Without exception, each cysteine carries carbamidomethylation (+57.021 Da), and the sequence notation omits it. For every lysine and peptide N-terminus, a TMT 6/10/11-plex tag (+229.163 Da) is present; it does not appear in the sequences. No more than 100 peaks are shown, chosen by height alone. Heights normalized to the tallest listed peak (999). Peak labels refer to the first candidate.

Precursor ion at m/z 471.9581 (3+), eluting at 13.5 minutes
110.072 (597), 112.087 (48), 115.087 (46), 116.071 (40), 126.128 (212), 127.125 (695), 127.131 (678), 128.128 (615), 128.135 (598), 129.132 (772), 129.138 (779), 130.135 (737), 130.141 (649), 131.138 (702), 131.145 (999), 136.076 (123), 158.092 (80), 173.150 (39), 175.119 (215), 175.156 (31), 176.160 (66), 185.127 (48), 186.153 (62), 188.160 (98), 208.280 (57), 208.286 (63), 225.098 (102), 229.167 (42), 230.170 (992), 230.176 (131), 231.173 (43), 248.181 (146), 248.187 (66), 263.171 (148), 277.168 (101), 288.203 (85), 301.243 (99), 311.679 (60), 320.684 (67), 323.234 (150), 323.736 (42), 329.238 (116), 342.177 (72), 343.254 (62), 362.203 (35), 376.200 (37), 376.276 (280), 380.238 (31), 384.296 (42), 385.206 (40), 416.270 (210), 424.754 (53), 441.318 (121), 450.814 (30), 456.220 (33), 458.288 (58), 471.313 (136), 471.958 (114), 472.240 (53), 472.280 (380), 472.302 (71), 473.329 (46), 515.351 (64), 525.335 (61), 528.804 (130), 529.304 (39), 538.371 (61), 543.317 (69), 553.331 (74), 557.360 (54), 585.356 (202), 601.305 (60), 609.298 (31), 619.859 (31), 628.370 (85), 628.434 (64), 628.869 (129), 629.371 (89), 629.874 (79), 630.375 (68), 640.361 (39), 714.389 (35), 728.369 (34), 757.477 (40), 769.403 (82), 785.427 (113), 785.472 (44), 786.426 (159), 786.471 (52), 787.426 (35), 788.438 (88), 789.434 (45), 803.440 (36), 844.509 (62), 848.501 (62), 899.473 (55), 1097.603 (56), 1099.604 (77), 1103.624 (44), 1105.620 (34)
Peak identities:
376.28: y1
323.23: y3^2
543.32: y7^2
329.24: b1
416.27: b2
553.33: b3
277.17: b3^2
640.36: b4
320.68: b4^2
769.40: b5
385.21: b5^2
515.35: y2-17
628.43: y3-17
757.48: y4-17
844.51: y5-17
311.68: b4-18^2
376.20: b5-18^2
301.24: a1
525.34: a3
471.96: precursor^3
110.07: imm H
112.09: imm R-17
230.17: cleaved tag
126.13: reporter ion
127.13: reporter ion
127.13: reporter ion
128.13: reporter ion
128.14: reporter ion
129.13: reporter ion
129.14: reporter ion
130.14: reporter ion
130.14: reporter ion
131.14: reporter ion
131.15: reporter ion
231.17: cleaved tag iso1
323.74: y3^2 iso1
Sequences that fit: {"VSHSELRK": "98%"}
Modifications: only the fixed ones; Error: +1.4 ppm; Intensity explained: 69%; Organism: Homo sapiens; Neutral mass: 1412.852 Da; Residues whose order the peaks leave open: L6-R7

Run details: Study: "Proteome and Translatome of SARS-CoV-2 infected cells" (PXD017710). The analysed material came from Homo sapiens. Sample details: run type: fraction series; material: cells; fraction: 5. Cleaved with trypsin. Instrument = Q Exactive HF; fragmentation = HCD.